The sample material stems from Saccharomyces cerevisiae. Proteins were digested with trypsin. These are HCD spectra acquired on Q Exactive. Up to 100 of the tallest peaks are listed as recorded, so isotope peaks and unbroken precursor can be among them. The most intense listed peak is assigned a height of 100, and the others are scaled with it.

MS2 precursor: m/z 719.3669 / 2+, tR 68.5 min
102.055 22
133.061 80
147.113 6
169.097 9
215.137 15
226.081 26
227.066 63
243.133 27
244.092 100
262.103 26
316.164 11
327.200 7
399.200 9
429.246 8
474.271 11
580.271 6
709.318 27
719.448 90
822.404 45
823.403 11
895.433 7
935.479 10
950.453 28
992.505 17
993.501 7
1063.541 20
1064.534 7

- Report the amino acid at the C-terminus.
  N (asparagine).

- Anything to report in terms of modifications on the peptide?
  No, there is none to report.

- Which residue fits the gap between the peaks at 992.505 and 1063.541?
  The two peaks differ by 71.036; this matches alanine (A), residue mass 71.037.

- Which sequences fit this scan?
  IPAFTYEIGAIEN, 0.99

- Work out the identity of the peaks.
  immonium E at 102.055, y1 at 133.061, int PA at 169.097, int EI-CO at 215.137, int EI at 243.133, y2-H2O at 244.092, y2 at 262.103, int PAF at 316.164, b4 at 429.246, int PAFTY at 580.271, int PAFTYE at 709.318, b7 at 822.404, b7 M+1 at 823.403, b8 at 935.479, b9 at 992.505, b9 M+1 at 993.501, b10 at 1063.541

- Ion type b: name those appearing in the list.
  b4, b7, b8, b9 and b10.

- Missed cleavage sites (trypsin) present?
  Count: 0.

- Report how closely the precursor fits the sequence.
  theoretical_mz=719.3666; error=+0.3 ppm.